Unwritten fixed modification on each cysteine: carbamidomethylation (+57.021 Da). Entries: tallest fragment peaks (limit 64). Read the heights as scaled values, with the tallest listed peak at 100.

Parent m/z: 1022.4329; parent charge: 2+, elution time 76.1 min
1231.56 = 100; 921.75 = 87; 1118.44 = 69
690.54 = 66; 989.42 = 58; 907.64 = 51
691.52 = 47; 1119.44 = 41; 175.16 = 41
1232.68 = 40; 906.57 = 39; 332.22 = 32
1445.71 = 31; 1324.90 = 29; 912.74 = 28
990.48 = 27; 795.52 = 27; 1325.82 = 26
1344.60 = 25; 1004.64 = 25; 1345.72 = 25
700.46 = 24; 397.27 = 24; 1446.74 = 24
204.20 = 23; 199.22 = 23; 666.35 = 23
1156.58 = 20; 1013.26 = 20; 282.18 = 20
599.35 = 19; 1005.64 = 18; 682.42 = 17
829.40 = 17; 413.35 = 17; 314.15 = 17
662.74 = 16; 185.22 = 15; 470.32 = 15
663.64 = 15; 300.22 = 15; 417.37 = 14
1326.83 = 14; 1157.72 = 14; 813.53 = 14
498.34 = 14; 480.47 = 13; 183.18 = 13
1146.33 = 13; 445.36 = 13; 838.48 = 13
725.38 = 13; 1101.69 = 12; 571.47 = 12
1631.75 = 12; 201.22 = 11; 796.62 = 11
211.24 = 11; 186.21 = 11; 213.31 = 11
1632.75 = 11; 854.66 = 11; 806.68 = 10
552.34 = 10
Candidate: DSPLGETILECYNCGCR (firm)
Modifications: only the fixed ones | Formula: C82H130N24O31S3 | Monoisotopic mass: 2042.8496 Da | Mass error: +0.8 ppm | Matched intensity: 53% | Cleavages seen: 12 of 16 | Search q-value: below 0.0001 | Source protein: Regulator of nonsense transcripts 1 homolog (UPF1, Q9FJR0) | Position in protein: 192-208 | Order taken from the database: D1-S2, C14-R17
Annotation:
- 552.34: y4+
- 666.35: y5+ +N
- 829.40: y6+ +Y
- 989.42: y7+ +C
- 1118.44: y8+ +E
- 1231.56: y9+ +L
- 1344.60: y10+ +I
- 1445.71: y11+ +T
- 1631.75: y13+ +GE
- 921.75: y15++ +PL
- 300.22: b3+ +DSP
- 413.35: b4+ +L
- 470.32: b5+ +G
- 599.35: b6+ +E
- 700.46: b7+ +T
- 813.53: b8+ +I
- 185.22: b2-H2O+
- 282.18: b3-H2O+
- 682.42: b7-H2O+
- 795.52: b8-H2O+
- 175.16: y1+ or a2+
- 796.62: b8-H2O+ iso1
- 990.48: y7+ iso1
- 1119.44: y8+ iso1
- 1232.68: y9+ iso1
- 1345.72: y10+ iso1
- 1446.74: y11+ iso1
- 1632.75: y13+ iso1

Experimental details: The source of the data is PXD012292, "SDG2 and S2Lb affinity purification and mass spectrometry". The sample material stems from Arabidopsis thaliana. Digestion: trypsin. Spectrometer: Orbitrap Fusion. MS2 resolution: low (0.5 m/z tolerance).